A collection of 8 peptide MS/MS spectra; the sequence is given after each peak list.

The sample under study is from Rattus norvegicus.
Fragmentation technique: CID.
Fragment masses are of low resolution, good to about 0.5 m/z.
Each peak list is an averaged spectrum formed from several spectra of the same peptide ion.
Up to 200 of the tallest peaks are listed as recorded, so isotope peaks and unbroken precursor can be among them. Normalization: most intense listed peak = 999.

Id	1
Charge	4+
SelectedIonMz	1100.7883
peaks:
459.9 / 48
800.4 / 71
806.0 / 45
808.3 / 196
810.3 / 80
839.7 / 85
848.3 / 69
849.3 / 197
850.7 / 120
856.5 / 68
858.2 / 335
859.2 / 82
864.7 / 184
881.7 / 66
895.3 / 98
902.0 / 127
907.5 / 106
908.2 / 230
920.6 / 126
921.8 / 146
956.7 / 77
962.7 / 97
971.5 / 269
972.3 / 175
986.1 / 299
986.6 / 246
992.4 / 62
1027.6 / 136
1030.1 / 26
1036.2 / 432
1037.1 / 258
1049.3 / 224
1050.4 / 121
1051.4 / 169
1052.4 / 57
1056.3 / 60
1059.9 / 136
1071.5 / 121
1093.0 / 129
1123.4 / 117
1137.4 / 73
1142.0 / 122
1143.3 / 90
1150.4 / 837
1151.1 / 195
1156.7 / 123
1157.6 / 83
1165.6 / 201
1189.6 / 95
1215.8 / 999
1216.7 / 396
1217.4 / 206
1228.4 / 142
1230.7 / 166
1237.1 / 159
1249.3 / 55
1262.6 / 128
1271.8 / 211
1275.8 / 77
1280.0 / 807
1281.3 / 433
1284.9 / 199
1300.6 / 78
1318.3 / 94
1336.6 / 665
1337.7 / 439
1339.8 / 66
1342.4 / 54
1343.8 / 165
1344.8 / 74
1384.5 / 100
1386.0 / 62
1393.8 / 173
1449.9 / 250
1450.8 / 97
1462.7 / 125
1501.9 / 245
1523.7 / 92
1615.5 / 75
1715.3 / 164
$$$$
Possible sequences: {"FDESKEIAESSMFNLLEMDIEQVSQLSALVQAQLEYHK": "90%"}
Peak labels: 800.4 is y6-NH3 | 808.3 is b14++ | 849.3 is b7 | 858.2 is y15++ | 907.5 is y16++ | 971.5 is y17++ | 986.1 is b17++ | 1036.2 is y18++ | 1049.3 is b9 | 1050.4 is b9 iso1 | 1051.4 is b18++ | 1059.9 is y27+++ | 1093.0 is y19++ | 1150.4 is y20++ | 1156.7 is b20-H2O++ | 1165.6 is b20++ | 1215.8 is y21++ | 1228.4 is y10 | 1280.0 is y22++ | 1336.6 is y23++ | 1343.8 is b23++ | 1523.7 is y26++ | 1615.5 is b14

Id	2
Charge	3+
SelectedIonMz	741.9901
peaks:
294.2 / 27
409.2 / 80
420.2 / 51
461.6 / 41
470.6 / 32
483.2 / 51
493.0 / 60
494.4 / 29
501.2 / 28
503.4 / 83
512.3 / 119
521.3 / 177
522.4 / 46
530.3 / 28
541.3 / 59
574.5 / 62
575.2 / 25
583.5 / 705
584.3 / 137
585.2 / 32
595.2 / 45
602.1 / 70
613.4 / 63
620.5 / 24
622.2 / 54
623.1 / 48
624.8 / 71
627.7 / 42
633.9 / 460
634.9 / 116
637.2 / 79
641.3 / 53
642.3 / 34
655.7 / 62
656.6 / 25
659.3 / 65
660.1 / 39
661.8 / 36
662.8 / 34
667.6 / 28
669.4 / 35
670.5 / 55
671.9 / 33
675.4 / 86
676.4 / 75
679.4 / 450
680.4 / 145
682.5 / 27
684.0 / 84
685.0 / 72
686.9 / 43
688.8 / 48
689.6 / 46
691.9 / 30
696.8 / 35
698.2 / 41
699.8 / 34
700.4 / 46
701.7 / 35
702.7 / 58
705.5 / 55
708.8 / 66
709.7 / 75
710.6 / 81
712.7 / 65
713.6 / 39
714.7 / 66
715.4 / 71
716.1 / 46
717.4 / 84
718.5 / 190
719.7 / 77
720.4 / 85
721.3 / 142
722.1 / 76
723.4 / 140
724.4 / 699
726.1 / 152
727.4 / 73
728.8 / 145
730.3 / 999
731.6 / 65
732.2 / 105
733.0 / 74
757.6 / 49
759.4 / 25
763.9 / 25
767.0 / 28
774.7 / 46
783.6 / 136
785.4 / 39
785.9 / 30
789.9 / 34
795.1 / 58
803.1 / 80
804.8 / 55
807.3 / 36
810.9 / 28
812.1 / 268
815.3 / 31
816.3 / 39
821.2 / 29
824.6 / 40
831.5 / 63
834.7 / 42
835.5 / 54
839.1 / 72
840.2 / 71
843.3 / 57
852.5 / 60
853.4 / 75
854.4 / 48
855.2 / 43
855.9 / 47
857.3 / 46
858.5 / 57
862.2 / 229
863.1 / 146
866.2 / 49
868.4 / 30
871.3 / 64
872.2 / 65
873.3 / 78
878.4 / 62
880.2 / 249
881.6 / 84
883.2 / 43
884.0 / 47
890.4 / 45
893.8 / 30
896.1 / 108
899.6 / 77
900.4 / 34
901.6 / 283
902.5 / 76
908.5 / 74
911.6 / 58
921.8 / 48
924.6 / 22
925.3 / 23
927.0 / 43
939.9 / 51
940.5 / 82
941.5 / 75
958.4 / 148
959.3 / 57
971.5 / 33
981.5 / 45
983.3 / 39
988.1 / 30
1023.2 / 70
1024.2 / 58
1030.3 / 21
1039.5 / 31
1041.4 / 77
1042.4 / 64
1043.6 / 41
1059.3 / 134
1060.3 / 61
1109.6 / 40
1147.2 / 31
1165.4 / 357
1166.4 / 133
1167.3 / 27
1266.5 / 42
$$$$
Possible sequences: {"EENQTGPTTTPSDTQDLDM[+15.9949]K": "90%"}
Peak labels: 409.2 is y3 | 501.2 is b4 | 521.3 is b10-H2O++ | 583.5 is y10++ | 602.1 is b5 | 633.9 is y11++ | 637.2 is y5 | 675.4 is y12-H2O++ | 679.4 is b13++ | 721.3 is b14-H2O++ | 730.3 is b14++ | 783.6 is y14++ | 812.1 is y15++ | 857.3 is b8 | 862.2 is y16++ | 958.4 is b9 | 959.3 is b9 iso1 | 1059.3 is b10 | 1060.3 is b10 iso1 | 1165.4 is y10 | 1166.4 is y10 iso1 | 1266.5 is y11

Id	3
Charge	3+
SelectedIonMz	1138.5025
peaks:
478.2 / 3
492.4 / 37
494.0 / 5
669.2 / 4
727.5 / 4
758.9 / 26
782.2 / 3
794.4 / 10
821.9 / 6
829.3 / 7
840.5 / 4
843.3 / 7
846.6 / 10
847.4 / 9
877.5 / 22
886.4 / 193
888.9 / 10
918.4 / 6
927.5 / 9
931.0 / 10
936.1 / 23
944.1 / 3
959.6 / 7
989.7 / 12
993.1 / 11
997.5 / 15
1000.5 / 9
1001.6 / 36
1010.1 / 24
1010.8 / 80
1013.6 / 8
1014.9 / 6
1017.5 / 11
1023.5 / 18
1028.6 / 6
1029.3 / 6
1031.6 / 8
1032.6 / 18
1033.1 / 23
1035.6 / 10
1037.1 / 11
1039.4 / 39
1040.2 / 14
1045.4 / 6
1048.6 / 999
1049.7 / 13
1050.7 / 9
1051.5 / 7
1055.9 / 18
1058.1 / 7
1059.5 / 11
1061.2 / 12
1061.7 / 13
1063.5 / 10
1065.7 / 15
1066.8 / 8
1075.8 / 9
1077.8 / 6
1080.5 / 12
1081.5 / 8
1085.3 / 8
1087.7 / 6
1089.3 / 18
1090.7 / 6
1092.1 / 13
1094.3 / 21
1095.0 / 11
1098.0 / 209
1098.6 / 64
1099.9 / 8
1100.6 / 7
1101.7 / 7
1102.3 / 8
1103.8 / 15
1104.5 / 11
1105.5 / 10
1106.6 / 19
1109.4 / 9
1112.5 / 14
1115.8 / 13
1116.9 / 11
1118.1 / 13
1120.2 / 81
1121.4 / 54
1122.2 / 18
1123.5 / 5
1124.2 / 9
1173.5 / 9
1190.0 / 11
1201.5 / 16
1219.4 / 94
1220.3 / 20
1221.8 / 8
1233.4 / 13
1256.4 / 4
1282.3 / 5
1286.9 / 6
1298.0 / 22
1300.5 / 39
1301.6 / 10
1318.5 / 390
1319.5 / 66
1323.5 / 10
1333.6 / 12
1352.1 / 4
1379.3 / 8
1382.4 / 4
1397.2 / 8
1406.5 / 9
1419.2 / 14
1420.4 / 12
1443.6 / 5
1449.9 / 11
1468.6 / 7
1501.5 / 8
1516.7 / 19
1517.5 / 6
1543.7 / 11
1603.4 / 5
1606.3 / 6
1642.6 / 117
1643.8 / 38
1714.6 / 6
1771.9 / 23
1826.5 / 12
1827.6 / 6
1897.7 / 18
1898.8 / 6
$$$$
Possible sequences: {"C[+57.0215]SETGGGVAESAIVPQVPSAPGTSETDC[+57.0215]MYGNGK": "90%"}
Peak labels: 758.9 is y14++ | 877.5 is y17-H2O++ | 886.4 is y17++ | 936.1 is y18++ | 1039.4 is y20-H2O++ | 1048.6 is y20++ | 1098.0 is y21++ | 1120.2 is b24++ | 1219.4 is b13 | 1220.3 is b13 iso1 | 1298.0 is y25++ | 1300.5 is b14-H2O | 1301.6 is b14-H2O iso1 | 1318.5 is b14 | 1319.5 is b14 iso1 | 1642.6 is b17

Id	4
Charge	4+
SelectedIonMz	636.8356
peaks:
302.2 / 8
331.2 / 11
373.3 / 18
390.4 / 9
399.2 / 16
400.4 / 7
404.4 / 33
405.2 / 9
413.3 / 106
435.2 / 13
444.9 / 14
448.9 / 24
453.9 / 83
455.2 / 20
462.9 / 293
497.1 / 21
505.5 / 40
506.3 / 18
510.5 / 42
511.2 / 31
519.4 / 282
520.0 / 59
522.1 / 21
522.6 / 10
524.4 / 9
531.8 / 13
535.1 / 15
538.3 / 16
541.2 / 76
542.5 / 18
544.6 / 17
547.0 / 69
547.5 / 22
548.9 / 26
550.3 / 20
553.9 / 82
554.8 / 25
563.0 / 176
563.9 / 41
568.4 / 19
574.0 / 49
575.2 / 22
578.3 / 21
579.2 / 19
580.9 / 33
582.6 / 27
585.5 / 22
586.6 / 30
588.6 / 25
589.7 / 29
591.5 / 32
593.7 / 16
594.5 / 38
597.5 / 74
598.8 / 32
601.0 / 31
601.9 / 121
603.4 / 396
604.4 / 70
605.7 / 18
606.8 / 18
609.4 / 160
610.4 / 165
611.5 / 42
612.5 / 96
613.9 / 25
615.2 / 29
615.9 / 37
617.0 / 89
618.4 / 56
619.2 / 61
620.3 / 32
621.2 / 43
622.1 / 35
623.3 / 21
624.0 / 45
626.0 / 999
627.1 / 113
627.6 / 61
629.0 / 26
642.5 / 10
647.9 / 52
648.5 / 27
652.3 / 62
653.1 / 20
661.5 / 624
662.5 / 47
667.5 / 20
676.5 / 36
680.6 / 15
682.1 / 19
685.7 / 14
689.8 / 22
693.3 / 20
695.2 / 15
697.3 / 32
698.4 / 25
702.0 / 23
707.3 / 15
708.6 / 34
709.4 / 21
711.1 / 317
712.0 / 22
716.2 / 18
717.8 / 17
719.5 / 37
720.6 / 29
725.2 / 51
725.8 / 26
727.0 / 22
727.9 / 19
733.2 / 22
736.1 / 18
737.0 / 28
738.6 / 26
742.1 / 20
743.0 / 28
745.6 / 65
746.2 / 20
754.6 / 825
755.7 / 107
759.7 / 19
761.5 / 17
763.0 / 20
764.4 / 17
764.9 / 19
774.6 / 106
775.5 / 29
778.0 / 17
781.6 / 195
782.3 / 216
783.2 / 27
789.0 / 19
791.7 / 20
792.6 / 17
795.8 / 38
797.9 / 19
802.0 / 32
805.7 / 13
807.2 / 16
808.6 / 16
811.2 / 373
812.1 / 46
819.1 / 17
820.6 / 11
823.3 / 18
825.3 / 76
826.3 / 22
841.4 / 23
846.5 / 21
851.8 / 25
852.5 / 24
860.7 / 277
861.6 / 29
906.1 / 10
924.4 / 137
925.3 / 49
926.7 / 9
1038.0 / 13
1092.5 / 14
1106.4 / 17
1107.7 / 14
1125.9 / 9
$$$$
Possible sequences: {"DHSLPFQVISVAGTAIALDYDRR": "99%"}
Peak labels: 413.3 is b7++ | 462.9 is b8++ | 519.4 is b9++ | 563.0 is b10++ | 603.4 is b11-H2O++ | 609.4 is y4 | 612.5 is b11++ | 617.0 is y17+++ or y11-H2O++ | 626.0 is y11++ | 661.5 is y12++ | 697.3 is b6 | 711.1 is y13++ | 754.6 is y14++ | 811.2 is y15++ | 825.3 is b7 | 826.3 is b7 iso1 | 860.7 is y16++ | 924.4 is b8 | 925.3 is b8 iso1

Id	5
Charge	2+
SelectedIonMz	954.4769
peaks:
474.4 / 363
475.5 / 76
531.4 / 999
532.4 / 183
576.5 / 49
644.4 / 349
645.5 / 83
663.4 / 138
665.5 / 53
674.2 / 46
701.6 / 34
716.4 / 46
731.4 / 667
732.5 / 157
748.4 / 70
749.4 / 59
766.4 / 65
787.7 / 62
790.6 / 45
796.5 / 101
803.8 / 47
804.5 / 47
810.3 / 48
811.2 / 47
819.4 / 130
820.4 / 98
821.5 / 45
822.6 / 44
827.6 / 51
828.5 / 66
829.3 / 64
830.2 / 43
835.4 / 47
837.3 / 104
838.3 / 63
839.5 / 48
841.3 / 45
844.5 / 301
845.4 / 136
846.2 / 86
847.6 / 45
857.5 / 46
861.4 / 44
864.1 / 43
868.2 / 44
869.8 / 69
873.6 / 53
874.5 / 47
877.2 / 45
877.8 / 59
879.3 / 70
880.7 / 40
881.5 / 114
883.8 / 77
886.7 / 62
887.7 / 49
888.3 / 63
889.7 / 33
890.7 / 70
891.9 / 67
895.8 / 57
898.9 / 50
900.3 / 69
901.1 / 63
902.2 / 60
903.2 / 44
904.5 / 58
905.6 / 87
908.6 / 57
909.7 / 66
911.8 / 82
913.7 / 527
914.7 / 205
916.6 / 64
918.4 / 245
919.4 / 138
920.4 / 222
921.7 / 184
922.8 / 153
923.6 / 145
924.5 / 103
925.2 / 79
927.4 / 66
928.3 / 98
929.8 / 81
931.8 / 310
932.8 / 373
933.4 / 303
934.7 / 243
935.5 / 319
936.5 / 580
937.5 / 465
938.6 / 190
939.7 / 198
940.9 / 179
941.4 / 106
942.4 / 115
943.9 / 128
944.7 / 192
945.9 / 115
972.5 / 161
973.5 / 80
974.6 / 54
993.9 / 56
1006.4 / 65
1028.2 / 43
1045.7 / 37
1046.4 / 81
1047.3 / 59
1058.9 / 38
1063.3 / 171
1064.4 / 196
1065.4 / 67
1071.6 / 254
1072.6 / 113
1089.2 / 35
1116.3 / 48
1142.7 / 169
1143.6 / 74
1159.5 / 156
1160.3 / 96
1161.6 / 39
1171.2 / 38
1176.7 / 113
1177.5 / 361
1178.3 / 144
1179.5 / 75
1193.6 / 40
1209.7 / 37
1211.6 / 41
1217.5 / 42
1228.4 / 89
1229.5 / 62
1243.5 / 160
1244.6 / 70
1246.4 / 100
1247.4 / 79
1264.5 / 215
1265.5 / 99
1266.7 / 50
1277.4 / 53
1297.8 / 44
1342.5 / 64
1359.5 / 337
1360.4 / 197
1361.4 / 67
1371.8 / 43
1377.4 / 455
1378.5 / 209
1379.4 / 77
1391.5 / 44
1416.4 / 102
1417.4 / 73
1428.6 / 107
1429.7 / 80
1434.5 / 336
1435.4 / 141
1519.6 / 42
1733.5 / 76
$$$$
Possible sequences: {"GC[+57.0215]VYGQTAVQLSLGPMAR": "99%"}
Peak labels: 474.4 is y4 | 475.5 is y4 iso1 | 531.4 is y5 | 532.4 is y5 iso1 | 644.4 is y6 | 645.5 is y6 iso1 | 731.4 is y7 | 732.5 is y7 iso1 | 748.4 is b7-H2O | 766.4 is b7 | 796.5 is y15++ | 819.4 is b8-H2O | 837.3 is b8 | 838.3 is b8 iso1 | 844.5 is y8 | 845.4 is y8 iso1 | 918.4 is b9-H2O | 936.5 is b9 | 972.5 is y9 | 973.5 is y9 iso1 | 1046.4 is b10-H2O | 1047.3 is b10-H2O iso1 | 1064.4 is b10 | 1065.4 is b10 iso1 | 1071.6 is y10 | 1072.6 is y10 iso1 | 1142.7 is y11 | 1143.6 is y11 iso1 | 1159.5 is b11-H2O | 1160.3 is b11-H2O iso1 | 1177.5 is b11 | 1178.3 is b11 iso1 | 1243.5 is y12 | 1244.6 is y12 iso1 | 1264.5 is b12 | 1265.5 is b12 iso1 | 1371.8 is y13 | 1428.6 is y14 | 1429.7 is y14 iso1 | 1434.5 is b14 | 1435.4 is b14 iso1

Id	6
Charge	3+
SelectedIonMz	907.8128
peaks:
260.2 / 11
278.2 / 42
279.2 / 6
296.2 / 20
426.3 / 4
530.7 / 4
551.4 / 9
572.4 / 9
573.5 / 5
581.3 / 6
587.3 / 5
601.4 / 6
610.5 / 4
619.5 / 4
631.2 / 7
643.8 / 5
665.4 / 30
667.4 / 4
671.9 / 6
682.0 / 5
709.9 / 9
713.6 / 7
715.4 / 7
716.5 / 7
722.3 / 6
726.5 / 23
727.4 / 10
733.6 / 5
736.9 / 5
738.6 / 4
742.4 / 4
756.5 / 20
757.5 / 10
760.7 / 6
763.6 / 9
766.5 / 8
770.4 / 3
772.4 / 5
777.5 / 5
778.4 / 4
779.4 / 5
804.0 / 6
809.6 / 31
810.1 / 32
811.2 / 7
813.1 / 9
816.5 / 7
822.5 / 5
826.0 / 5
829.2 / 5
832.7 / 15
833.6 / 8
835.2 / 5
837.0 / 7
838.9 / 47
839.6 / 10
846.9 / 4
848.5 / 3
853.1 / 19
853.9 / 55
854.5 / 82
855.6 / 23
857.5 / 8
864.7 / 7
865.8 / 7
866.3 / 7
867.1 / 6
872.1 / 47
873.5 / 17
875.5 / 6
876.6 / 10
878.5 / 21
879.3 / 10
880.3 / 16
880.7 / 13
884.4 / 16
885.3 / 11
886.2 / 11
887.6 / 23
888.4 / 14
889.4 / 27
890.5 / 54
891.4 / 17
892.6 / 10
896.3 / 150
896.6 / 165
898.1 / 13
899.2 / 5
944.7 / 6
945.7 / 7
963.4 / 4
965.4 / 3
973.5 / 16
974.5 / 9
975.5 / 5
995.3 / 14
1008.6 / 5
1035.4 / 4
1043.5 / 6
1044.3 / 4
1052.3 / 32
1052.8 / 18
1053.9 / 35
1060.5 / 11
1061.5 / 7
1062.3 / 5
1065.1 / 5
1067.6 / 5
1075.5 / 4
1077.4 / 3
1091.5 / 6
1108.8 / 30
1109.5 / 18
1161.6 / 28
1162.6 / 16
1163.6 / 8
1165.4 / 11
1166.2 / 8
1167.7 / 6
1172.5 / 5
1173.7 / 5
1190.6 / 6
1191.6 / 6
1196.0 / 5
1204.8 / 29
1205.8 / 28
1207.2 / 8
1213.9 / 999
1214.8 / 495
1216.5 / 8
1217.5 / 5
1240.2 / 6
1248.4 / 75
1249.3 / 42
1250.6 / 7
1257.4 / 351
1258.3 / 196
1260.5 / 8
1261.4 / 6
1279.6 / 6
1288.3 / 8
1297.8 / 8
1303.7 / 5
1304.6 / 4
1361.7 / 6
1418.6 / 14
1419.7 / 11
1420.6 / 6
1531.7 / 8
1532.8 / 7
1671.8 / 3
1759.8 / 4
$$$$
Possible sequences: {"AHSPILNTEGAVIGTVTSGC[+57.0215]PSPSLKK": "90%"}
Peak labels: 278.2 is b3-H2O | 756.5 is y7 | 757.5 is y7 iso1 | 809.6 is y24+++ | 1052.3 is y21++ | 1108.8 is y22++ | 1161.6 is y11 | 1162.6 is y11 iso1 | 1204.8 is y24-H2O++ | 1213.9 is y24++ | 1248.4 is y25-H2O++ | 1257.4 is y25++

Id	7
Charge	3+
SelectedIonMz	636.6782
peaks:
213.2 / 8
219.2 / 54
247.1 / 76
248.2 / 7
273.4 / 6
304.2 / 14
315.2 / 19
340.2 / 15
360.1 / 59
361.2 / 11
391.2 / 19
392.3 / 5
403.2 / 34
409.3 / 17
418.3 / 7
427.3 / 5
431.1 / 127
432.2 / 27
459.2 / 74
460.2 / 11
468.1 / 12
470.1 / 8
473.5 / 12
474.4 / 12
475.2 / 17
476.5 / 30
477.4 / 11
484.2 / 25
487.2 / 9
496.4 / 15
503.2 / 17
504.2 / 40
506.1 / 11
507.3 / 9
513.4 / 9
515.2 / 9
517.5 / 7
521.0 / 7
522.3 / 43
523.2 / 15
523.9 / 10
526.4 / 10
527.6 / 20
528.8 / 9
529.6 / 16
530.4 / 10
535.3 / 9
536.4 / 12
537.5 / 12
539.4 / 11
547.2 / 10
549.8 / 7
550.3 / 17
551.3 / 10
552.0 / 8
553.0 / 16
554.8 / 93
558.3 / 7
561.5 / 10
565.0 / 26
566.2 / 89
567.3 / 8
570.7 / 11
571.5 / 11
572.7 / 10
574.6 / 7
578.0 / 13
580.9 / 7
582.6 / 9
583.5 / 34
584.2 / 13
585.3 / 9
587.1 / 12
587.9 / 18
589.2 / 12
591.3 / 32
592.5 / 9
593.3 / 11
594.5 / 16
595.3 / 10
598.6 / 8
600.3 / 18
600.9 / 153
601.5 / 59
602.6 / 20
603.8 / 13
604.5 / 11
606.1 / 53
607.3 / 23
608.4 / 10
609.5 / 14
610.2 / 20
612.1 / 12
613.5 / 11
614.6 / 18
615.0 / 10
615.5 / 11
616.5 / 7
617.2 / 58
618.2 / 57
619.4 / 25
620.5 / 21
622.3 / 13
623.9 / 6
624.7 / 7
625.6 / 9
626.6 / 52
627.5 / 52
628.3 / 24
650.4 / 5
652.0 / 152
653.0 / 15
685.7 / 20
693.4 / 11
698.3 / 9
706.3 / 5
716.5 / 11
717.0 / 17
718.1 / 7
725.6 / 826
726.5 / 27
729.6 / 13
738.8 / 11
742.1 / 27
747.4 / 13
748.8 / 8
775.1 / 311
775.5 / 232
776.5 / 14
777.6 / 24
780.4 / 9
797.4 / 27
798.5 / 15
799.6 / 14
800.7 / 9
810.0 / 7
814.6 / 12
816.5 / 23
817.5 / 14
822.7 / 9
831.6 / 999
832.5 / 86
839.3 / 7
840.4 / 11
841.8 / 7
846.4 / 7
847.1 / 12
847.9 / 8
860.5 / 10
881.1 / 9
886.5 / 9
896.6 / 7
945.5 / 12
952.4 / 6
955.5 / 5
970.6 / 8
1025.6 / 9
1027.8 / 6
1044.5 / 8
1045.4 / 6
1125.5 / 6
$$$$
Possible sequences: {"FVLVFPLM[+15.9949]YHSLNGVR": "99%"}
Peak labels: 219.2 is a2 | 247.1 is b2 | 360.1 is b3 | 361.2 is b3 iso1 | 431.1 is a4 | 459.2 is b4 | 460.2 is b4 iso1 | 554.8 is y14+++ or b9-H2O++ | 606.1 is b5 | 652.0 is y11++ | 725.6 is y12++ | 775.1 is y13++ | 816.5 is b7 | 817.5 is b7 iso1 | 831.6 is y14++

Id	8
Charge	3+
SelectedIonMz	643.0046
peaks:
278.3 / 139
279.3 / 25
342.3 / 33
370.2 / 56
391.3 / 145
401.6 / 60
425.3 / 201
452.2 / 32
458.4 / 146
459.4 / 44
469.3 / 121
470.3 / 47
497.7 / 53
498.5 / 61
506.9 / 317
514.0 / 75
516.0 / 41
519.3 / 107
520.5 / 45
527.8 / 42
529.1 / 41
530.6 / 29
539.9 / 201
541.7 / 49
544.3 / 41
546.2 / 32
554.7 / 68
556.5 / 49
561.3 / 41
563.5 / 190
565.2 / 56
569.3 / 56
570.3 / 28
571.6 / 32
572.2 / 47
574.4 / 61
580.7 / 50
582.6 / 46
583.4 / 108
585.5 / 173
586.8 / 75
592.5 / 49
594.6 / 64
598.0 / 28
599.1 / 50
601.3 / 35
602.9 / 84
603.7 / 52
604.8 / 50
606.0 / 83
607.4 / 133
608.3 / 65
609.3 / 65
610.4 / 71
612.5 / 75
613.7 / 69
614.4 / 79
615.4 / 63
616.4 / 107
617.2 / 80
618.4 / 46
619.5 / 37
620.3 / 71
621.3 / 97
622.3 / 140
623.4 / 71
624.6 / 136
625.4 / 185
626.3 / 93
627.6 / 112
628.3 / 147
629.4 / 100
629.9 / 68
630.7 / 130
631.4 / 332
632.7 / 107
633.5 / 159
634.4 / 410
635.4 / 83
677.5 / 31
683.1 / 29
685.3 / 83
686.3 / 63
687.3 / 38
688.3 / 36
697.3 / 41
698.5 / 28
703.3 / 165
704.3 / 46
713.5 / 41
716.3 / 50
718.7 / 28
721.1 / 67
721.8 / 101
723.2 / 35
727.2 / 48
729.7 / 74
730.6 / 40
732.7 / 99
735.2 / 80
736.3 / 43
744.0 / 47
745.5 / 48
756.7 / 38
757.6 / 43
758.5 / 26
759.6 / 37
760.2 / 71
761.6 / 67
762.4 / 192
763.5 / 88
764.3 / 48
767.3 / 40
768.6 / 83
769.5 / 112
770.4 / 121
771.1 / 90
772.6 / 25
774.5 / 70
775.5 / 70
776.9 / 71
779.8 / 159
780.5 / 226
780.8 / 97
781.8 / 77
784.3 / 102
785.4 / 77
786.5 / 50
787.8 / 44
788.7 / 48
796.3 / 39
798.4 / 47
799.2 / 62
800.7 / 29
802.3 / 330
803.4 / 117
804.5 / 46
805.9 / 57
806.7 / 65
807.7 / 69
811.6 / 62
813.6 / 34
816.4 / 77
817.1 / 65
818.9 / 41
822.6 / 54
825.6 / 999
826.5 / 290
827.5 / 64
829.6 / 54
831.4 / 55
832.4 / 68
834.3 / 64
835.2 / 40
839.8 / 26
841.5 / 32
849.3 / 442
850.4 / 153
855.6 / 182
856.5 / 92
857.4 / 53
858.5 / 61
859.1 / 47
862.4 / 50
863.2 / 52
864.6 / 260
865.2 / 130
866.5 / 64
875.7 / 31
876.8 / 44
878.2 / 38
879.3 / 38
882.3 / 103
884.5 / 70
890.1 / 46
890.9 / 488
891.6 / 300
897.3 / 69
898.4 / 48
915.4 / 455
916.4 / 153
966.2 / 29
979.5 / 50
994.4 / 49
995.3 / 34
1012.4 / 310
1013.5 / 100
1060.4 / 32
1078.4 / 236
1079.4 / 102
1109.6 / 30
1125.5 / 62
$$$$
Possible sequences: {"AQGLVSFVIYSQDQIMK": "99%"}
Peak labels: 370.2 is b4 | 391.3 is y3 | 425.3 is y7++ | 458.4 is b9++ | 469.3 is b5 | 470.3 is b5 iso1 | 506.9 is y8++ | 519.3 is y4 | 539.9 is b10++ | 563.5 is y9++ | 583.4 is b11++ | 634.4 is y5 | 635.4 is y5 iso1 | 685.3 is b7-H2O | 703.3 is b7 | 704.3 is b7 iso1 | 762.4 is y6 | 763.5 is y6 iso1 | 779.8 is y13++ | 802.3 is b8 | 803.4 is b8 iso1 | 825.6 is b15++ | 849.3 is y7 | 850.4 is y7 iso1 | 864.6 is y15++ | 890.9 is b16++ | 915.4 is b9 | 916.4 is b9 iso1 | 1012.4 is y8 | 1013.5 is y8 iso1 | 1078.4 is b10 | 1079.4 is b10 iso1 | 1125.5 is y9